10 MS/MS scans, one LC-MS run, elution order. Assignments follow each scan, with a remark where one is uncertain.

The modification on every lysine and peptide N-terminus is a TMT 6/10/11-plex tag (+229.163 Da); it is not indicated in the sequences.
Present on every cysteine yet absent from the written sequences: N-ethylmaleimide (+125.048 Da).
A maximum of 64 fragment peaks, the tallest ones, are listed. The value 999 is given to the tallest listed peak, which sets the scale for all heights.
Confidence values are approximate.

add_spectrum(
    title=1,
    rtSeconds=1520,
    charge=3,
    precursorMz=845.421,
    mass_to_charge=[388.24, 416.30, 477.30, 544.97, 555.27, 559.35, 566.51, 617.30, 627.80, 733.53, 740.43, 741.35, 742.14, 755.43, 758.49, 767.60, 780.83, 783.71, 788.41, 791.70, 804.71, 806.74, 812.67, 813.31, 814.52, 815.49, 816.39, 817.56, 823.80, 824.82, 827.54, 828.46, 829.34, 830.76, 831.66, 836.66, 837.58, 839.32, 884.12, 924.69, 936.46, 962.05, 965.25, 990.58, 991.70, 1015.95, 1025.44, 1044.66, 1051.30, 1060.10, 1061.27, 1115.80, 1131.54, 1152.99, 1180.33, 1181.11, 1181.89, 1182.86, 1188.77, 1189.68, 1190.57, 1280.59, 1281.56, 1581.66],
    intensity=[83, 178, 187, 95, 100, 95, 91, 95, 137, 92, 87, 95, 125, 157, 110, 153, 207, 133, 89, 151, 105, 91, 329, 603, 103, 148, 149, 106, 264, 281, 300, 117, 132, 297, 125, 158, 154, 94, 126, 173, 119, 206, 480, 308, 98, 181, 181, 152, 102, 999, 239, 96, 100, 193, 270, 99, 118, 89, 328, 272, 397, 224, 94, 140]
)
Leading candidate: GEP(+15.99)GPGGRPGFPGTPGMQGPPGER - 20% or GEPGP(+15.99)GGRPGFPGTPGMQGPPGER - 20% or other - 60%
Positional isomers that this scan does not fully resolve.
Interpreted peaks, taking the likeliest candidate:
ion	m/z
y(5)	555.27
y(10)	1025.44
y(13)	1280.59
y(16)	1581.66
y(16)^2	791.70
y(22)^2	1060.10
b(2)	416.30
b(8)^2	477.30
b(11)^2	627.80
b(14)^2	755.43
b(18)^2	962.05
b(19)^2	990.58
b(8)-17	936.46
a(2)	388.24
y(7) or b(6)	740.43
y(13) 13C	1281.56

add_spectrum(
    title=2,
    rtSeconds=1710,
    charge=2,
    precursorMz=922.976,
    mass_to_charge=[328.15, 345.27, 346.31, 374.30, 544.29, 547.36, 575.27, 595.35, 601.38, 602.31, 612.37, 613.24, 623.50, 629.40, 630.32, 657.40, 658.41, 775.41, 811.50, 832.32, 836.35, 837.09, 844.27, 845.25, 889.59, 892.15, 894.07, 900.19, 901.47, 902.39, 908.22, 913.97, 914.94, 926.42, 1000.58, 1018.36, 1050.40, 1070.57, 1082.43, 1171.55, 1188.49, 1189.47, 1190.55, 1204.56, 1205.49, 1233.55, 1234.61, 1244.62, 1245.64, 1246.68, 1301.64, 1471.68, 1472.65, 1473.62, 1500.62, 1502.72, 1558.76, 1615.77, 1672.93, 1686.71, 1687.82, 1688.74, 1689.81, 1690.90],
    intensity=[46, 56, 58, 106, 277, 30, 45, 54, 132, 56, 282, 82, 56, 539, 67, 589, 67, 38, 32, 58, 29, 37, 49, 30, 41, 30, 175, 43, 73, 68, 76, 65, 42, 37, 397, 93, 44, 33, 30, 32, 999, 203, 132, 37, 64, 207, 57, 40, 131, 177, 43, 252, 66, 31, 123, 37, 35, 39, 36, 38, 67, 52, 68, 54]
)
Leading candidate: GSP(+15.99)GIPGDSGYPGLP(+15.99)GR - 75% or other - 25%
Interpreted peaks:
ion	m/z
y(3)	345.27
y(6)	612.37
y(7)	775.41
y(8)	832.32
y(12)	1188.49
y(13)	1301.64
y(15)	1471.68
y(16)	1558.76
b(2)	374.30
b(4)	544.29
b(5)	657.40
b(7)	811.50
b(8)	926.42
b(10)	1070.57
b(11)	1233.55
b(14)	1500.62
y(3)-17	328.15
y(6)-17	595.35
y(9)-18	901.47
y(12)-17	1171.55
a(2)	346.31
a(5)	629.40
precursor-18^2	913.97
y(6) 13C	613.24
b(5) 13C	658.41
y(12) 13C	1189.47
b(11) 13C	1234.61
y(15) 13C	1472.65

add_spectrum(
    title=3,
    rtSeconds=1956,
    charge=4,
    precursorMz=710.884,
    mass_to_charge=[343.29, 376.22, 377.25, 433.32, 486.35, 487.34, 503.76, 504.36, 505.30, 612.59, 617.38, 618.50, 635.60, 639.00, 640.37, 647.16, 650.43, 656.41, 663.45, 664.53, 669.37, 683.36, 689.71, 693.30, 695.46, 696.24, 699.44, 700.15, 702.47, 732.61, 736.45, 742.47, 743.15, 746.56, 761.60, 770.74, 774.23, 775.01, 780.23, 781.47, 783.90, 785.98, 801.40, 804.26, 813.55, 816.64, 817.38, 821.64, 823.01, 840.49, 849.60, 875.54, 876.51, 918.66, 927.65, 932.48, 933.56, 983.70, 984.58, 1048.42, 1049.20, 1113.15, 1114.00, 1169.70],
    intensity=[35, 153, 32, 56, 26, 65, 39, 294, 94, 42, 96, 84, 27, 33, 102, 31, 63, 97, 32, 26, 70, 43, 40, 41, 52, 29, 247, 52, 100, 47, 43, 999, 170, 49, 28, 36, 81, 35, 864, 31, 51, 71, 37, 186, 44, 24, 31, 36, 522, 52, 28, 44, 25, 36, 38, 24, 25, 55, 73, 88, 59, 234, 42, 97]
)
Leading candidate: QTMQVDEHARPQTTLEQ(+0.98)LQK - 65% or QTMQVDEHARPQTTLEQLQ(+0.98)K - 10% or QTMQ(+0.98)VDEHARPQTTLEQLQK - 5% or other - 20%
Positional isomers that this scan does not fully resolve.
Interpreted peaks, taking the likeliest candidate:
ion	m/z
y(1)	376.22
y(2)	504.36
y(3)	617.38
y(4)	746.56
y(5)	875.54
b(5)	817.38
b(6)	932.48
b(15)^2	983.70
b(15)^3	656.41
b(16)^2	1048.42
b(17)^3	742.47
y(16)-18^3	702.47
y(10)-18^2 or b(16)^3	699.44
y(1) 13C	377.25
y(2) 13C	505.30

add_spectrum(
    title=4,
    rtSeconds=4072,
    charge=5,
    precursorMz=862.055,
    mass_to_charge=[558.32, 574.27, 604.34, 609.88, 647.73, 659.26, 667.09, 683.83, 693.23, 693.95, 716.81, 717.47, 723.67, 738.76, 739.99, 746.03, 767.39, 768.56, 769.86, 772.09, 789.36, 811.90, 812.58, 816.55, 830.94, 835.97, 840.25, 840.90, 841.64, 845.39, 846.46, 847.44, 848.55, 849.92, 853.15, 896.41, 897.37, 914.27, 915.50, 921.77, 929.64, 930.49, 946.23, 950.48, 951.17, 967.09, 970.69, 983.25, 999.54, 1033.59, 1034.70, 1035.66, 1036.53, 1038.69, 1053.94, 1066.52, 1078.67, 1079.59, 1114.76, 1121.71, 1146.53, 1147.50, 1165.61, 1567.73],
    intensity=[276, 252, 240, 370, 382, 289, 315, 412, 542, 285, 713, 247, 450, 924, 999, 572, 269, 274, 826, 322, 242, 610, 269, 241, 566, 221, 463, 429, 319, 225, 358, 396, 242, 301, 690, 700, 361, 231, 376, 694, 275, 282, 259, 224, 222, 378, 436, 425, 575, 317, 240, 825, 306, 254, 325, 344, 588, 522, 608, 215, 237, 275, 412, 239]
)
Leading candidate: EGKPVYISLPHFLHASPDVSEPIEGLHPNEDEHR at M+2 - 98%
Modified residues: only the fixed ones; Formula: C188[13C]8H297N49[15N]2O58; Backbone bonds with an ion: 8 of 33; Species: Mus musculus
Interpreted peaks:
ion	m/z
y(7)	896.41
y(8)	1033.59
y(9)	1146.53
y(16)^2	929.64
y(18)^2	1035.66
y(20)^2	1114.76
y(21)^3	789.36
b(12)^2	914.27
b(13)^2	970.69
b(18)^3	816.55
b(8)^2 or y(11)^2	667.09
b(9)^2 or y(12)^2	723.67
b(10)^2 or y(13)^2	772.09
y(24)^3 or b(21)^3	921.77
y(7) 13C	897.37
y(8) 13C	1034.70

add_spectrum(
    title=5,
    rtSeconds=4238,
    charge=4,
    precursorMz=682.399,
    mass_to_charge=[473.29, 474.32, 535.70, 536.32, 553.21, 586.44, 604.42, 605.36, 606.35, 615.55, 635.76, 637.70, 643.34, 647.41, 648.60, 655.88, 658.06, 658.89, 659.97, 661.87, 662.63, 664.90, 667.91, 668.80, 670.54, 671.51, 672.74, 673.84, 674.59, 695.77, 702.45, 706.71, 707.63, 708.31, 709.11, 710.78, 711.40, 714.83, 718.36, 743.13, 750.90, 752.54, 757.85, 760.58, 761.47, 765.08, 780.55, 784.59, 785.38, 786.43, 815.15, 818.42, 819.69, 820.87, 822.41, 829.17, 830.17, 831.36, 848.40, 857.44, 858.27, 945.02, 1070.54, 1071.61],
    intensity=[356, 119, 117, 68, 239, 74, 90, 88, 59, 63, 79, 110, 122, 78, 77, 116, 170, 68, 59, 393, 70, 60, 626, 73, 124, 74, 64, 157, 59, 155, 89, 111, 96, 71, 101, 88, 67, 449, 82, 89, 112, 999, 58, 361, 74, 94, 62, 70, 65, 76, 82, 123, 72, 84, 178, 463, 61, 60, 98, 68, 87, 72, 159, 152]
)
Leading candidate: no confident match

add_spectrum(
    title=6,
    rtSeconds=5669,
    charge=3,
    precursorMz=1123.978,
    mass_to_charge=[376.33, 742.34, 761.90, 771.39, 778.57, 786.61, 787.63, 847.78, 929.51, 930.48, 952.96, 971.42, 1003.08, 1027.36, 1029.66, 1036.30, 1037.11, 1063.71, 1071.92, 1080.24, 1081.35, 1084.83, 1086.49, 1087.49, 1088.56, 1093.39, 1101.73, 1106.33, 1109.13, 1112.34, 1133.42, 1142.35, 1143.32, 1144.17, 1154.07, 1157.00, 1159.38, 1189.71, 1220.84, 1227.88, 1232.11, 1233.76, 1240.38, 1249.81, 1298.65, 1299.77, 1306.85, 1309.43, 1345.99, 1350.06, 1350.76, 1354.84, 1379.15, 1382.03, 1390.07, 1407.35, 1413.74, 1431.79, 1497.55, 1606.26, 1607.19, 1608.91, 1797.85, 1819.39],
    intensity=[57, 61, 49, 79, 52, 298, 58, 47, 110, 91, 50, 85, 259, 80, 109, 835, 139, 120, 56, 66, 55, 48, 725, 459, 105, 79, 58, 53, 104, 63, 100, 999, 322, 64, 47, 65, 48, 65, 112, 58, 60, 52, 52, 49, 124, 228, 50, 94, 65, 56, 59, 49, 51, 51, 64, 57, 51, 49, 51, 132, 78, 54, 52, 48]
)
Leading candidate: CVLTTVDPDTGIIDRKEPLETLK at M+1 - 90%
Modified residues: only the fixed ones; Formula: C141[13C]12H257N32[15N]3O46S; Backbone bonds with an ion: 6 of 22; Species: Mus musculus
Interpreted peaks:
ion	m/z
y(1)	376.33
y(6)	929.51
y(9)^2	786.61
y(14)^2	1036.30
y(16)^2	1142.35
y(19)^2	1299.77
b(4)	771.39
b(7)	1086.49
b(9)	1298.65
b(14)	1797.85
b(17)^2	1220.84
b(21)-18^2	1431.79
b(6) or y(22)^3	971.42
y(16)-18^2 or y(16)-17^2	1133.42
b(7) 13C	1087.49

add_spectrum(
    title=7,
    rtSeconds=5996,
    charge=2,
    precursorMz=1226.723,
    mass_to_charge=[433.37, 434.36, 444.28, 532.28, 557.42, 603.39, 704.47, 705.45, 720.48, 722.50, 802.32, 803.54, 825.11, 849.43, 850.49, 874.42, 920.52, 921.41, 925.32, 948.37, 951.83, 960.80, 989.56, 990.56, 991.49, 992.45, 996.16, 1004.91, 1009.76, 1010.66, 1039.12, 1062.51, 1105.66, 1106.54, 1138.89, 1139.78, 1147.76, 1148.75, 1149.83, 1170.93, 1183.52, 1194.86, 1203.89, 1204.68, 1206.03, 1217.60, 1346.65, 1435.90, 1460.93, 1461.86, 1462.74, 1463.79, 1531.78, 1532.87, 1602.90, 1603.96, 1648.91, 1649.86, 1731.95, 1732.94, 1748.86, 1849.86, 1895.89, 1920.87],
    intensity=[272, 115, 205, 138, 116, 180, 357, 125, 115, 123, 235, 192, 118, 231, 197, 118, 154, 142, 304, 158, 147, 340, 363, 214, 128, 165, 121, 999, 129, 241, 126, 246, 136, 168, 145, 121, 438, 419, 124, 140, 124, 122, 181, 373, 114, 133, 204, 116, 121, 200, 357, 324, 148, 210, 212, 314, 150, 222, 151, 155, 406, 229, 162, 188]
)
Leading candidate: VDLYEAANKWVTAVGK at M+1 - 90% or VDLYEAAN(+0.98)KWVTAVGK - 10%
The extra dalton could be deamidation or an isotope peak.
Modified residues: only the fixed ones; Formula: C105[13C]12H186N23[15N]3O30; Backbone bonds with an ion: 13 of 15; Species: Mus musculus
Interpreted peaks, taking the likeliest candidate:
ion	m/z
y(2)	433.37
y(3)	532.28
y(4)	603.39
y(5)	704.47
y(7)	989.56
y(9)	1460.93
y(10)	1531.78
y(11)	1602.90
y(12)	1731.95
y(14)^2	1004.91
b(2)	444.28
b(3)	557.42
b(4)	720.48
b(5)	849.43
b(6)	920.52
b(7)	991.49
b(8)	1105.66
b(9)	1462.74
b(10)	1648.91
b(10)^2	825.11
b(11)^2	874.42
b(12)^2	925.32
b(13)^2	960.80
y(5) 13C	705.45
y(7) 13C	990.56
b(9) 13C	1463.79
y(12) 13C	1732.94

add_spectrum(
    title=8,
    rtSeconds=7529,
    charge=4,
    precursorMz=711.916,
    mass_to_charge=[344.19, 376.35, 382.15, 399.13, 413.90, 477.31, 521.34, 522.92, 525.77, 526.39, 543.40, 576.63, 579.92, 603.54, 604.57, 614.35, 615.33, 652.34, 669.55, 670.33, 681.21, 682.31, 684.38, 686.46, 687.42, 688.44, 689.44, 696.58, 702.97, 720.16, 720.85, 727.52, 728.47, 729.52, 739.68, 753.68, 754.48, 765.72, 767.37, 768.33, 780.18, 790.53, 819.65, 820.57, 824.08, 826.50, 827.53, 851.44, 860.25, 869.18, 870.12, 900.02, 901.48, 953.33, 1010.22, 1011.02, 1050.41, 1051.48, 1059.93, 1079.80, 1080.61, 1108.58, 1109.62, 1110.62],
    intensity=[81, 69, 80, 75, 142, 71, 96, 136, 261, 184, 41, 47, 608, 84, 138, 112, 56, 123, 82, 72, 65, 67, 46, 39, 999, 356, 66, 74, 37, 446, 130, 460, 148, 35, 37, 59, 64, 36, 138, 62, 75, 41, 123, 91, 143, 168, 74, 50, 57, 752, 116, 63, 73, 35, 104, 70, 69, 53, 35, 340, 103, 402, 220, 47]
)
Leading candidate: SILALVD(-18.01)GQPWDMYKPLTK - 85% or other - 15%
Modified residues: dehydration on D7; Formula: C125[13C]12H217N26[15N]3O33S; Backbone bonds with an ion: 10 of 18; Species: Mus musculus
Interpreted peaks:
ion	m/z
y(1)	376.35
y(2)	477.31
y(4)	687.42
y(4)^2	344.19
y(5)^2	522.92
y(6)^2	604.57
y(10)^2	869.18
y(10)^3	579.92
y(13)^2	1010.22
b(3)	543.40
b(4)	614.35
b(6)	826.50
b(6)^2	413.90
b(9)	1108.58
b(10)^2	603.54
b(13)^2	819.65
b(15)^2	1079.80
b(5) or y(8)^2	727.52
b(4) 13C	615.33
y(4) 13C	688.44
b(6) 13C	827.53
b(9) 13C	1109.62

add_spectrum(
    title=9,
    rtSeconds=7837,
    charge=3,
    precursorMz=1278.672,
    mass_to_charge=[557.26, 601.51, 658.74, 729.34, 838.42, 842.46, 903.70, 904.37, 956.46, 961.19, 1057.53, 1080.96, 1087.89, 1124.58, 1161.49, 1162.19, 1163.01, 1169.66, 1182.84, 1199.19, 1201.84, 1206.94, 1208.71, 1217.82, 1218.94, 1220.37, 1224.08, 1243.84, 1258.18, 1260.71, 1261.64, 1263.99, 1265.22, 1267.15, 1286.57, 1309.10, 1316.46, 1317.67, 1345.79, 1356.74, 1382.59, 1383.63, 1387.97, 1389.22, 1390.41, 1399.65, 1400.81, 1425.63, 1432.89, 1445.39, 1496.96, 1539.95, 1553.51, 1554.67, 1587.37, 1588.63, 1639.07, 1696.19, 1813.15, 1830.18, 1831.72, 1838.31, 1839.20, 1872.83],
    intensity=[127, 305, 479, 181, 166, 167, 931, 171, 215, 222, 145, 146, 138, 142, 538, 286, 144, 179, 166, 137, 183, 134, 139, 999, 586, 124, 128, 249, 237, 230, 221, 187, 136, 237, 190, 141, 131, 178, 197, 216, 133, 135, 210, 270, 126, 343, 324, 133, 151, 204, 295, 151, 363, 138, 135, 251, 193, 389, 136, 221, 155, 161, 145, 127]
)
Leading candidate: NVNTALNTTQIPSSIEDIFNDDRCINITK at M+1 - 65% or NVNTALNTTQIPSSIEDIFNDDRCIN(+0.98)ITK - 10% or NVNTALNTTQIPSSIEDIFN(+0.98)DDRCINITK - 5% or other - 20%
Species: Mus musculus
Interpreted peaks, taking the likeliest candidate:
ion	m/z
y(7)^2	601.51
y(12)^2	903.70
y(13)^2	961.19
y(18)^2	1217.82
y(25)^2	1588.63
y(26)^2	1639.07
y(27)^2	1696.19
b(3)	557.26
b(5)	729.34
b(6)	842.46
b(7)	956.46
b(8)	1057.53
b(10)	1286.57
b(11)	1399.65
y(8)^2 or b(4)	658.74
y(7) or b(20)^2	1201.84
b(11) 13C	1400.81

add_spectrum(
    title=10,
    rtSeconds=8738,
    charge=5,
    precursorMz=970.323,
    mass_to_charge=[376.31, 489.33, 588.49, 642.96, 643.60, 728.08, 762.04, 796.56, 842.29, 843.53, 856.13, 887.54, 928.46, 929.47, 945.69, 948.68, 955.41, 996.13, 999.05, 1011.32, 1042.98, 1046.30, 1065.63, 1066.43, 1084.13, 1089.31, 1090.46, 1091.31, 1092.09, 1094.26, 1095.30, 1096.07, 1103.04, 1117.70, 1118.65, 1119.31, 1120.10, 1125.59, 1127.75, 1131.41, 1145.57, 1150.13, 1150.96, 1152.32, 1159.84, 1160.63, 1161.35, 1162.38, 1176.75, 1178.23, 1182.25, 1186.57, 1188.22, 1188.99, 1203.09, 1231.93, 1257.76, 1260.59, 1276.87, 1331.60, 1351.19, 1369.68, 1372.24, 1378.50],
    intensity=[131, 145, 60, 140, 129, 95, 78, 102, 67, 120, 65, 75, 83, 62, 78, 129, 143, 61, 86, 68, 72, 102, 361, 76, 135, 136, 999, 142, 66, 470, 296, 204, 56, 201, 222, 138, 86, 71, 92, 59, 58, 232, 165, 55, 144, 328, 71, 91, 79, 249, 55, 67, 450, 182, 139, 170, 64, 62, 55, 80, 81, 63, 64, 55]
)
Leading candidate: CSEGSFLLTTFPRPVTVEPMDQLDDEEGLPEKLVIK at M+2 - 90%
Modified residues: only the fixed ones; Formula: C209[13C]12H353N46[15N]3O67S2; Backbone bonds with an ion: 9 of 35; Species: Mus musculus
Interpreted peaks:
ion	m/z
y(1)	376.31
y(2)	489.33
y(3)	588.49
y(7)^2	642.96
y(9)^2	728.08
y(16)^2	1150.13
y(18)^3	843.53
y(20)^2	1378.50
b(16)^2	1046.30
b(21)^2	1331.60
y(6) or b(29)^3	1188.22

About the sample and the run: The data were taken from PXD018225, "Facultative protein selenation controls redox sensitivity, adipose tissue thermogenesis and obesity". Sample source (organism): Mus musculus. Digestion enzyme: trypsin. Instrument: LTQ Orbitrap Velos; fragmentation: CID. Fragment masses are of low resolution, good to about 0.5 m/z.